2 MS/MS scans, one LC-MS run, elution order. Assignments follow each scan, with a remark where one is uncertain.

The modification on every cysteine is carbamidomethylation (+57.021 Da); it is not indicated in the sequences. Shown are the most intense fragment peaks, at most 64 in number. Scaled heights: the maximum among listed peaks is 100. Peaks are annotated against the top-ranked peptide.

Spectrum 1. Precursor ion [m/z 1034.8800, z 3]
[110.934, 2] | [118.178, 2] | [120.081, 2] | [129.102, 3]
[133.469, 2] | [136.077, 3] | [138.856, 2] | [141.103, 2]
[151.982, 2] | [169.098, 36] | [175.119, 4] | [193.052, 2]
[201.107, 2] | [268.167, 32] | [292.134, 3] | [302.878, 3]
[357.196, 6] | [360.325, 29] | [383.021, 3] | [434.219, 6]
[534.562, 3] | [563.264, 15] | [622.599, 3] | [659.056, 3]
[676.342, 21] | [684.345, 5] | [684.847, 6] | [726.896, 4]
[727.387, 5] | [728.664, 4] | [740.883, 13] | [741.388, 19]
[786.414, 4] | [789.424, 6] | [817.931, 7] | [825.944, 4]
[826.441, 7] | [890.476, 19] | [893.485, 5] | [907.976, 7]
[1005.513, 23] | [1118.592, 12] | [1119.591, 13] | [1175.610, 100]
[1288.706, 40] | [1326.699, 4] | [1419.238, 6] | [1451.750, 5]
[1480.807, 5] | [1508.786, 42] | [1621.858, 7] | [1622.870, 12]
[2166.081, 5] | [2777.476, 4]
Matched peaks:
- 136.077: Y immonium
- 141.103: a(2)
- 169.098: b(2)
- 175.119: y(1)
- 268.167: b(3)
- 357.196: internal-PMK
- 434.219: y(3)
- 563.264: y(4)
- 676.342: y(5)
- 684.345: b(13)²⁺
- 684.847: b(13)²⁺+i
- 740.883: b(14)²⁺
- 741.388: b(14)²⁺+i
- 789.424: y(6)
- 825.944: b(16)²⁺
- 826.441: b(16)²⁺+i
- 890.476: y(7)
- 1005.513: y(8)
- 1118.592: y(9)
- 1119.591: y(9)+i
- 1175.610: y(10)
- 1288.706: y(11)
- 1451.750: y(12)
- 1508.786: y(13)
- 1621.858: y(14)
- 1622.870: y(14)+i
Shortlist:
  PAVPMKPMSINSNLLGYIGIDTIIEQMR selected as M+1 85%
  something unlisted 15%
Mods: none
Calculated monoisotopic mass: 3100.6123 Da
Protein match: Neuronal-specific septin-3 (SEPTIN3, Q9UH03)
Precursor neutral mass: 3101.618 Da (M+1 peak)
Order taken from the database: P1-A2, P4-N13, Q26-M27

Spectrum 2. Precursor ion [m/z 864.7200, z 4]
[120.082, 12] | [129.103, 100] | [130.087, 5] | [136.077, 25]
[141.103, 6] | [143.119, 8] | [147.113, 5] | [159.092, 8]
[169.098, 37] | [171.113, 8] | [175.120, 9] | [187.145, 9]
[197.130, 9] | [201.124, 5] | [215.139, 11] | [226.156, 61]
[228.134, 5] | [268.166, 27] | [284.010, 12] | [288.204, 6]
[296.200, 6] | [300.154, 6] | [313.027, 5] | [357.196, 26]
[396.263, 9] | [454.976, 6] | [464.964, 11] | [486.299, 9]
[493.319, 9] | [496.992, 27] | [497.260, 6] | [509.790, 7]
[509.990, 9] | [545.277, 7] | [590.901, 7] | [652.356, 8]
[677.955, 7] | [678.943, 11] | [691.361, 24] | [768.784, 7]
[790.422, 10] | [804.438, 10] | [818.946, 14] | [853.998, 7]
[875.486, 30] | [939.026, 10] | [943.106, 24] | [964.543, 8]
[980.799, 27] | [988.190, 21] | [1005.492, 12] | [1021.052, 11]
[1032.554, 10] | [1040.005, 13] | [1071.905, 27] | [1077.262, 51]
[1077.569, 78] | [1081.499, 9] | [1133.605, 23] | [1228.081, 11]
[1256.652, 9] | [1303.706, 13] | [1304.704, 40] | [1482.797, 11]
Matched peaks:
- 129.103: y(1)-H2O
- 130.087: y(1)-NH3
- 136.077: Y immonium
- 147.113: y(1)
- 226.156: b(2)
- 268.166: internal-PAV
- 357.196: internal-PMK
- 396.263: internal-KPAV
- 493.319: b(5)
- 509.790: y(8)²⁺
- 545.277: y(4)-NH3
- 652.356: y(11)²⁺
- 691.361: y(5)
- 790.422: y(13)²⁺
- 804.438: y(6)
- 818.946: y(14)²⁺
- 875.486: y(15)²⁺
- 1032.554: y(18)²⁺
- 1077.569: y(29)³⁺
- 1133.605: y(9)
- 1303.706: y(11)
Shortlist:
  PKPAVPMKPMSIN[+0.9840]SNLLGYIGIDTIIEQMRK 60%
  PKPAVPMKPMSINSNLLGYIGIDTIIEQMRK selected as M+1 15%
  PKPAVPMKPMSINSN[+0.9840]LLGYIGIDTIIEQMRK 15%
Protein match: Neuronal-specific septin-3 (SEPTIN3, Q9UH03)
Precursor neutral mass: 3454.851 Da

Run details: Taxon: Homo sapiens. The protease here was trypsin. Frag. method: HCD.